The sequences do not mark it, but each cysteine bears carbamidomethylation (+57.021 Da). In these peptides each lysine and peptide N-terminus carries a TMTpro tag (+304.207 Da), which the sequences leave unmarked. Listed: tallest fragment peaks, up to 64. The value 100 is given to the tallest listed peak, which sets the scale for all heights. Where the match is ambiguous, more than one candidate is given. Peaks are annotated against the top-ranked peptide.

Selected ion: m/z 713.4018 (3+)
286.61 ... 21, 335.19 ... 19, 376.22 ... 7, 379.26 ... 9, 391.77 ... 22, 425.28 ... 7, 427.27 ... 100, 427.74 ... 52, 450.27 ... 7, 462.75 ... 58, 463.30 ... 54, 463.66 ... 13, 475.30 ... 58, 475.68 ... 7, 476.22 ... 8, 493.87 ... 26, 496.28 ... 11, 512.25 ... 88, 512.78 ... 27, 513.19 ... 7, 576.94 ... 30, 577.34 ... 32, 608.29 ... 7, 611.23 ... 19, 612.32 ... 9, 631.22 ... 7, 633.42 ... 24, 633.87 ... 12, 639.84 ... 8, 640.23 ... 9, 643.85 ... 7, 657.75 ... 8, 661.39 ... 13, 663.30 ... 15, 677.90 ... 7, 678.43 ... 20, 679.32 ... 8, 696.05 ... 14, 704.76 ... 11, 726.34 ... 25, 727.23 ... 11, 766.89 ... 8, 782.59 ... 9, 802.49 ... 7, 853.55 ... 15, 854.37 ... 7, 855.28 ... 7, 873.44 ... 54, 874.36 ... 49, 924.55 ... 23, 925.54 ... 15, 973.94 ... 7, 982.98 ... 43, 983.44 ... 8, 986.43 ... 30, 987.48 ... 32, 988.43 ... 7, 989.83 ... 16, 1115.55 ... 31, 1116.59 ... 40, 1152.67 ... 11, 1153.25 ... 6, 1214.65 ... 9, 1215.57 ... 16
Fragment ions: {"b4(2+)": 335.19, "b1": 376.22, "b5(2+)": 391.77, "y3": 425.28, "b6(2+)": 427.27, "b7(2+)": 462.75, "b2": 475.30, "y8(2+)": 493.87, "y4": 496.28, "b8(2+)": 512.25, "b9(2+)": 577.34, "y10(2+)": 608.29, "y5": 611.23, "y5 M+1": 612.32, "b10(2+)": 633.42, "y6": 726.34, "y6 M+1": 727.23, "b5": 782.59, "b6": 853.55, "b6 M+1": 854.37, "y7": 873.44, "b7": 924.55, "b7 M+1": 925.54, "b16(2+)": 982.98, "y8": 986.43, "y9": 1115.55, "b9": 1152.67, "y10": 1214.65}
Plausible peptides:
  AVPPLAAVELFDDALHR	99%
Formula: C92[13C]7H157N23[15N]2O27
Calculated mass: 2137.1856 Da
Error: -1.0 ppm
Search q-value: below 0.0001
Source protein: Nuclease SbcCD subunit D (sbcD, A0A291Q144)
Organism: Streptomyces formicae
Neutral mass: 2137.184 Da
Order not fixed by the main ion series: L15-H16

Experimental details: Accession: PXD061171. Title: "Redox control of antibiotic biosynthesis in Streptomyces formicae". Sample source (organism): Streptomyces formicae. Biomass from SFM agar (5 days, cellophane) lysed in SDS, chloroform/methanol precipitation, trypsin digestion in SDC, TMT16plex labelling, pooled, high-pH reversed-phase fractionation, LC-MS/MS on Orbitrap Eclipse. The sample: material: whole-cell biomass; medium: SFM agar; time: 5 days growth. Protein digestion was performed with trypsin. MS/MS on Orbitrap Eclipse, fragmentation by CID. The fragment scans are low resolution (about ±0.5 m/z).